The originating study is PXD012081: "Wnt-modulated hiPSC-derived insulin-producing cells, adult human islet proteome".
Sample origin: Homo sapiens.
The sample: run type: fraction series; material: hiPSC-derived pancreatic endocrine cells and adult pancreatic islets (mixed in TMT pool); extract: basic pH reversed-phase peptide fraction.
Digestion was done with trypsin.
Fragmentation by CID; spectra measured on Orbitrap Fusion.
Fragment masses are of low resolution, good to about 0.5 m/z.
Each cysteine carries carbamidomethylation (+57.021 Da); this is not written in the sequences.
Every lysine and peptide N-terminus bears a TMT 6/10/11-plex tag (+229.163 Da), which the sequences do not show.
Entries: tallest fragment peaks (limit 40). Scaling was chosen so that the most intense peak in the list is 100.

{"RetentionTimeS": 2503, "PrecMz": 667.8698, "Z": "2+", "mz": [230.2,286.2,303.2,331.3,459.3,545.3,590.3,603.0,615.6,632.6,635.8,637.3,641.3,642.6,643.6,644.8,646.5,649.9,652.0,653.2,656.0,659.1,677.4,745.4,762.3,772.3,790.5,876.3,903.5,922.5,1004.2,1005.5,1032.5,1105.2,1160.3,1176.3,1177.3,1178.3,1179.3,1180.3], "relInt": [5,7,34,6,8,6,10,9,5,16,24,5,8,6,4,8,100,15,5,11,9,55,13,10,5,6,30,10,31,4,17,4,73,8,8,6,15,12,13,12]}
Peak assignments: y4 (545.3); y6 (745.4); y7 (876.3); b1 (331.3); b2 (459.3); b3 (590.3); b4 (677.4); b5 (790.5); b6 (903.5); b7 (1032.5); y2-17 (286.2); y5-17 (641.3); b5-18 (772.3); a5 (762.3); a1 or y2 (303.2); prec-18^2+ (659.1)
Potential peptides:
1. TQMSILEQR | near certain
Modified residues: only the fixed ones
Calculated monoisotopic mass: 1333.7227 Da
Precursor mass error: +1.8 ppm
Intensity explained: 49%
Bond coverage: 7 of 8
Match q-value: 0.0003
From protein: ATP-dependent RNA helicase DHX8 (DHX8, Q14562)